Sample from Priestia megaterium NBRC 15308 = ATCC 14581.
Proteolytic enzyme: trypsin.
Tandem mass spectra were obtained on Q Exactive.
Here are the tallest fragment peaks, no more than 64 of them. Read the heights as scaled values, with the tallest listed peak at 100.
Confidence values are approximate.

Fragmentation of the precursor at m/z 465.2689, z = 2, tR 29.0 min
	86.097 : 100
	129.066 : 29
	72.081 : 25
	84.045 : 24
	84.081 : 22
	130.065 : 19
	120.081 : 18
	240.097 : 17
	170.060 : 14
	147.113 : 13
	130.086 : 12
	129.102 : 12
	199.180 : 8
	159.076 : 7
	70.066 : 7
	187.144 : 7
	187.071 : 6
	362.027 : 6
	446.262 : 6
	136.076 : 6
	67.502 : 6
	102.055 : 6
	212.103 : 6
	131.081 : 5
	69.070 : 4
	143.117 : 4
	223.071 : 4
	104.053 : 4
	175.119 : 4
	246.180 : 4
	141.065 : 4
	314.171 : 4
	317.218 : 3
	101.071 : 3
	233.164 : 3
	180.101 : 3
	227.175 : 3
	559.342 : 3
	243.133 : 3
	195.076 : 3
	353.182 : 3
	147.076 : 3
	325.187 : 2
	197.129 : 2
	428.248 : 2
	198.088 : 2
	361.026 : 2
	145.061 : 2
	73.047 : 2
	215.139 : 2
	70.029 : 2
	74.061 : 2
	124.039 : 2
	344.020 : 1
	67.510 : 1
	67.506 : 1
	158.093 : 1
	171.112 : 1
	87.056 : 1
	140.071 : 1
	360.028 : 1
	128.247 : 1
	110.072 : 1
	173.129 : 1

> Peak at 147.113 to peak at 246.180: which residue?
The observed gap, 99.067, agrees with the residue mass of valine (V), 99.068.

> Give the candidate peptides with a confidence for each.
EQIIEAVK (confident)

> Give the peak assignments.
86.10,imm. L/I
72.08,imm. V
84.05,imm. E-H2O
84.08,imm. K-NH3
240.10,b2-H2O
147.11,y1
130.09,y1-NH3
129.10,y1-H2O
199.18,int. II-CO
446.26,y4
102.06,a1
143.12,int. AV-CO
246.18,y2
314.17,int. IEA
317.22,y3
101.07,imm. Q
227.18,int. II
559.34,y5
243.13,int. IE
353.18,b3-H2O
428.25,y4-H2O
215.14,int. IE-CO
171.11,int. AV

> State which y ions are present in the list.
y1, y2, y3, y4 and y5.

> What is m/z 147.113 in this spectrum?
The peak at m/z 147.113 is the ion y1, which here means the last residue (K), charge 1+.